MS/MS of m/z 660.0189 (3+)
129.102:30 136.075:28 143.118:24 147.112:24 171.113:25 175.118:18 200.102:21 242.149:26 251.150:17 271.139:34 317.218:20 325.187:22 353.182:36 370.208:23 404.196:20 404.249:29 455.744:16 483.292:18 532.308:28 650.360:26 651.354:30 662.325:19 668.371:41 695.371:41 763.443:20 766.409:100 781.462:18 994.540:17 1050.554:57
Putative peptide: QAAVLGAGIM(ox)GGGIAYQSAVK 0.99
Modified residues: oxidation on M10 | Calculated monoisotopic mass: 1977.0353 Da | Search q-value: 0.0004 | Stretches of unproven order: Q1-A2, G6-G8, G11-I14, A19-V20
Peak assignments: 129.102 [y1-H2O], 136.075 [imm(Y)], 143.118 [internal AV-CO], 147.112 [y1], 171.113 [internal AV], 200.102 [b2], 242.149 [internal AAV], 271.139 [b3], 317.218 [y3], 353.182 [b4-NH3], 370.208 [b4], 404.249 [y4], 483.292 [b5], 532.308 [y5], 650.360 [b8-H2O], 668.371 [b8], 695.371 [y6], 763.443 [b9-H2O], 766.409 [y7], 781.462 [b9], 1050.554 [y11]

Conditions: Recorded for this sample: material: biological traces on historical clothing; extract: SDS-PAGE single band, trypsin digest. Peptides were produced with trypsin as the protease. Acquisition was done on Orbitrap Astral.